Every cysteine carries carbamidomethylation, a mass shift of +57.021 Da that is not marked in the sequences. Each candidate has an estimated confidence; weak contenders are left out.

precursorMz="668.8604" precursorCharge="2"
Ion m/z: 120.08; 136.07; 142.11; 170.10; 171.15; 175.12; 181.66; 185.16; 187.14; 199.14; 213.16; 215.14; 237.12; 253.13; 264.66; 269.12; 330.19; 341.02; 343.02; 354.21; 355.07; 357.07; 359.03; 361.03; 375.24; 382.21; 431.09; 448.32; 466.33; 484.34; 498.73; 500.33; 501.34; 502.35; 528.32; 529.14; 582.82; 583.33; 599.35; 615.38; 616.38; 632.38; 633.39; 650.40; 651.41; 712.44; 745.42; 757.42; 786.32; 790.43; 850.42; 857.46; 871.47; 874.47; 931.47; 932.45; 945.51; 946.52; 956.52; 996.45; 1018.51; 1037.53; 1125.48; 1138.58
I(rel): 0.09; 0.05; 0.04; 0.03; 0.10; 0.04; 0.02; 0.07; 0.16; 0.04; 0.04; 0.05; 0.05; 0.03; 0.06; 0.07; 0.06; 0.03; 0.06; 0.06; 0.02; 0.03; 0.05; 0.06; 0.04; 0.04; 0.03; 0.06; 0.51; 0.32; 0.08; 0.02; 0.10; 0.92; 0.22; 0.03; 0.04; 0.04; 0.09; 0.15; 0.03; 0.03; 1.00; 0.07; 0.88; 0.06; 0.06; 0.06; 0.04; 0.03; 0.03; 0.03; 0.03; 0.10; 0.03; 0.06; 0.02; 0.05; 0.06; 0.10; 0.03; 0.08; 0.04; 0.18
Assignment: VVTYEEQILSR
Conf.: 0.90
Mods: none
Chemical formula: C59H97N15O20
Matched intensity: 12%
Bond coverage: 7 of 10
From protein: Dihydrolipoyl dehydrogenase (lpdC, P9WHH9)
Species: Mycobacterium tuberculosis
Order not fixed by the main ion series: Q7-I8, L9-S10
Interpreted peaks: immonium Y at 136.07 | a2 at 171.15 | y1 at 175.12 | b2 at 199.14 | y3 at 375.24 | y5-NH3 at 599.35 | y5 at 616.38 | y6 at 745.42 | y7 at 874.47 | y8 at 1037.53 | y9 at 1138.58

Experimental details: The sample was sourced from Mycobacterium tuberculosis H37Rv. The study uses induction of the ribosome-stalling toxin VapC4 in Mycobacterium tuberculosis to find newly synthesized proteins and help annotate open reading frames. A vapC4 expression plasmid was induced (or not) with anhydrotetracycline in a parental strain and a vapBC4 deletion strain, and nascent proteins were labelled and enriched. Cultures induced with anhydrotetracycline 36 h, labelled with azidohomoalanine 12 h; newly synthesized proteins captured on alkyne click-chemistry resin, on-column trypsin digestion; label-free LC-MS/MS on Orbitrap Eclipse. Proteins were cut into peptides with trypsin. MS instrument: Orbitrap Eclipse.